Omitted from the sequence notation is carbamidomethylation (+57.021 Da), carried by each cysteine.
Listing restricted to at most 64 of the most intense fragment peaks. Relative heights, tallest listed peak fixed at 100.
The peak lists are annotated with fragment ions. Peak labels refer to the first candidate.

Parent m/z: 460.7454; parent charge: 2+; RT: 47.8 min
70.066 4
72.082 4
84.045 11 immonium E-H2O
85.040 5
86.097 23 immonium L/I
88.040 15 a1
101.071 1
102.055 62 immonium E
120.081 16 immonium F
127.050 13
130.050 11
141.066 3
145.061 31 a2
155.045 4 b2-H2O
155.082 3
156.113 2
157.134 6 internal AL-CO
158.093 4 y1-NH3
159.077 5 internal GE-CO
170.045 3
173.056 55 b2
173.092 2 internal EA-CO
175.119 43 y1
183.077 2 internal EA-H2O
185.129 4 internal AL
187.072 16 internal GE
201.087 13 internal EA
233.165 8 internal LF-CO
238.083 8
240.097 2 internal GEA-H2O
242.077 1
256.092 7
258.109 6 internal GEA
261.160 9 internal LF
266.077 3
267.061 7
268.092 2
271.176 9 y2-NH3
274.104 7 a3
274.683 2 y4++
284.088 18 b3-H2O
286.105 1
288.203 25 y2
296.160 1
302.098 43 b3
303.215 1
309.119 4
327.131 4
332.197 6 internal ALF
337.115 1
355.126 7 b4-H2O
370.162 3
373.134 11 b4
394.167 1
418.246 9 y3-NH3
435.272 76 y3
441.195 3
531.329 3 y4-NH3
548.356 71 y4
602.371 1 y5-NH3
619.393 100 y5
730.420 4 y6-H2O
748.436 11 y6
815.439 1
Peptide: DGEALFLR, firm, 99%
Formula: C41H65N11O13
Theoretical neutral mass: 919.4763 Da
Precursor error: -0.1 ppm
Intensity explained: 88%
Backbone bonds with an ion: 6 of 7
Taxon: Frankia alni
Precursor neutral mass: 919.476 Da

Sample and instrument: The sample was obtained from Frankia alni ACN14a. Sample details: strain: ACN14a. Cleaved with trypsin. Spectrometer: Q Exactive.